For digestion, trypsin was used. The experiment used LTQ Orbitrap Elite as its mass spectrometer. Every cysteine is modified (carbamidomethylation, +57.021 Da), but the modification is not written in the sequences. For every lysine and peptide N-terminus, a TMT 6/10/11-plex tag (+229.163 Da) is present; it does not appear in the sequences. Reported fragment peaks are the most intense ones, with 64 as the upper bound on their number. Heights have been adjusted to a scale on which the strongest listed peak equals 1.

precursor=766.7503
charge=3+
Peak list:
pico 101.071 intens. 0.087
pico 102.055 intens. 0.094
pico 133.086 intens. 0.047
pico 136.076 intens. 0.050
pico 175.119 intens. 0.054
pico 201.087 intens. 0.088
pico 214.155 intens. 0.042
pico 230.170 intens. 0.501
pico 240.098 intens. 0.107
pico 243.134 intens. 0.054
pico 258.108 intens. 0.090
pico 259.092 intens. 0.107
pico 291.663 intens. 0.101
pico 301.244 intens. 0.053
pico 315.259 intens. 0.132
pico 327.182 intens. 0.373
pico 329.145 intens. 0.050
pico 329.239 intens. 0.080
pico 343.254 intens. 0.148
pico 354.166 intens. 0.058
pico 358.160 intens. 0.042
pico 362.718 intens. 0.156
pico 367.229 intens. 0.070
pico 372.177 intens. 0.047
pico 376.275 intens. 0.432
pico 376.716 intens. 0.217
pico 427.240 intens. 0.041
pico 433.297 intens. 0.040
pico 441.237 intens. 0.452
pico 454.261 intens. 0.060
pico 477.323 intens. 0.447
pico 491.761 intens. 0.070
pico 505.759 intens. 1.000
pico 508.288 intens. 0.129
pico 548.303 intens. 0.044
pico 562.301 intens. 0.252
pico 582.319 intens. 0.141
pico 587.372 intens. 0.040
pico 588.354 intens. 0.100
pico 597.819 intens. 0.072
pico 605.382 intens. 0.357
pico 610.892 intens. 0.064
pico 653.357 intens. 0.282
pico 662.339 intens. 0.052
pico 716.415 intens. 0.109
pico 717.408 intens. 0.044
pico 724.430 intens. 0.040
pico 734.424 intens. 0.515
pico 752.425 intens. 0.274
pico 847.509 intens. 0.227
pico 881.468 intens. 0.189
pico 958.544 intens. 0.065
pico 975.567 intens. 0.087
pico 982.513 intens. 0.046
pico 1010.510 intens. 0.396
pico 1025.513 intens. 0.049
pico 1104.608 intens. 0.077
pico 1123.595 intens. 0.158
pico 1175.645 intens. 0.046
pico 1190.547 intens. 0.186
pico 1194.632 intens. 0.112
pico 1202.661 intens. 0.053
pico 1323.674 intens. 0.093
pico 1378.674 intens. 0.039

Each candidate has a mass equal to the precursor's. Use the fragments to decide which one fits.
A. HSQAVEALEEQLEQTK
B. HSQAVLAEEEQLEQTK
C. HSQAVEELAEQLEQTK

C, sequence HSQAVEELAEQLEQTK. For the b and y ions, the match counts are 21 for A, 19 for B and 26 for C.

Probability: 99%
Ion assignments: {"immonium Q": 101.071, "immonium E": 102.055, "internal AE": 201.087, "intact tag": 230.170, "internal EQ-H2O": 240.098, "internal EL": 243.134, "internal EQ": 258.108, "internal EE": 259.092, "b3++": 291.663, "b4++": 327.182, "internal AEQ": 329.145, "internal EEL-H2O": 354.166, "internal VEE": 358.160, "b1": 367.229, "internal EEL": 372.177, "y1": 376.275, "b5++": 376.716, "b6++": 441.237, "b2": 454.261, "y2": 477.323, "b7++": 505.759, "b8++": 562.301, "b3": 582.319, "y3-H2O": 587.372, "y3-NH3": 588.354, "b9++": 597.819, "y3": 605.382, "b4": 653.357, "b10++": 662.339, "y4-H2O": 716.415, "a5": 724.430, "y4": 734.424, "b5": 752.425, "y5": 847.509, "b6": 881.468, "y6-NH3": 958.544, "y6": 975.567, "a7": 982.513, "b7": 1010.510, "y7": 1104.608, "b8": 1123.595, "y8": 1175.645, "b9": 1194.632, "b10": 1323.674}